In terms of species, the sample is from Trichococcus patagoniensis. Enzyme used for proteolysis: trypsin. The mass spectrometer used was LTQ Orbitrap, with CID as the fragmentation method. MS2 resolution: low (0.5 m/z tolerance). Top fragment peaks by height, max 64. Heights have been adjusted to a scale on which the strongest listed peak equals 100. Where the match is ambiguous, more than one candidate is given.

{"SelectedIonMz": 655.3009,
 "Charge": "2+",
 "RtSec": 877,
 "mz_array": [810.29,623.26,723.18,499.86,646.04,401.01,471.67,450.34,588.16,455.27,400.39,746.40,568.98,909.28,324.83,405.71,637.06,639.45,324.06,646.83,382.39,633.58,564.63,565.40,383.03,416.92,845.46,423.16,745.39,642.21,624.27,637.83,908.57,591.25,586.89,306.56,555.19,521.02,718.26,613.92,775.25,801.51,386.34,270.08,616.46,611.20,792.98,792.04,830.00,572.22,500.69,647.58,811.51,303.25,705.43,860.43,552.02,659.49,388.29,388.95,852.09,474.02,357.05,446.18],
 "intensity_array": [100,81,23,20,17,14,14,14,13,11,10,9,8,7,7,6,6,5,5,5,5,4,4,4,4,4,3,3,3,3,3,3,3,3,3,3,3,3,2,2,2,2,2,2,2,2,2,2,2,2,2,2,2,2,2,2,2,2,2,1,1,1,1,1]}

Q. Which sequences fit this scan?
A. [Gln->pyro-Glu]-QASMVSASDM[Oxidation]KR, near certain

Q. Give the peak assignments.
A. b(3) (270.08), b(4)-18 (383.03), b(4) (401.01), y(8)(2+) (455.27), b(6)-18 (568.98), parent-18(2+) (646.04), y(6) (723.18), y(7) (810.29), y(8) (909.28)

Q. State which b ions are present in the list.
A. b3 and b4.